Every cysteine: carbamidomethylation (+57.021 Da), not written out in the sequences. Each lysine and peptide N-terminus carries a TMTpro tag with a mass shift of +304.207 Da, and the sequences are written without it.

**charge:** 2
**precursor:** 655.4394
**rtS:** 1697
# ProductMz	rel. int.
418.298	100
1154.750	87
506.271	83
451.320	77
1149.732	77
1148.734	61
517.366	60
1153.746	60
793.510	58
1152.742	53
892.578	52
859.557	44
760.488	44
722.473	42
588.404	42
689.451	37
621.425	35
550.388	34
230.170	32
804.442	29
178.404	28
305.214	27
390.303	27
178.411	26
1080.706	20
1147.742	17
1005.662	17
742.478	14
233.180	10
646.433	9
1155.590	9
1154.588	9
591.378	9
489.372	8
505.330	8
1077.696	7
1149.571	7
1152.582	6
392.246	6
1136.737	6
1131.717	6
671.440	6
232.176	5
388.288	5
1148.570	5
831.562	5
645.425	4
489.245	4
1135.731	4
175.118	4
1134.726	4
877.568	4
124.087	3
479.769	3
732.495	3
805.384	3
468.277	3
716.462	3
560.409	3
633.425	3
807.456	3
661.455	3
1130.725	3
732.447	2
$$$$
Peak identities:
b1: 418.30
y1: 451.32
b2: 517.37
y5: 793.51
y6: 892.58
b6: 859.56
b5: 760.49
y4: 722.47
b3: 588.40
b4: 689.45
y3: 621.43
y2: 550.39
tag ion: 305.21
a1: 390.30
b5-18: 742.48
precursor-18^2: 646.43
a2: 489.37
b4-18: 671.44
a6: 831.56
a5: 732.50
a3: 560.41
a4: 661.46
Matches:
1) LVATAVK	99%
Modified residues: only the fixed ones | Calculated mass: 1308.8626 Da | Explained intensity: 50% | Protein: Dehydrogenase/reductase SDR family member 4 (DHRS4, Q9BTZ2) | Residues: 99-105 | Stretches of unproven order: none

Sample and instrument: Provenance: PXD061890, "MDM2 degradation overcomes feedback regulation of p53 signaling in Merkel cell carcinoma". The sample was prepared from Homo sapiens. Cells lysed in 8 M urea/EPPS, reduced (TCEP), alkylated (iodoacetamide), methanol-chloroform precipitated, trypsin digested, TMT labelled and fractionated; analysed on Orbitrap Fusion Lumos. The peptides come from proteins digested with trypsin. Mass spectrometer: Orbitrap Fusion Lumos. Fragmentation method: HCD.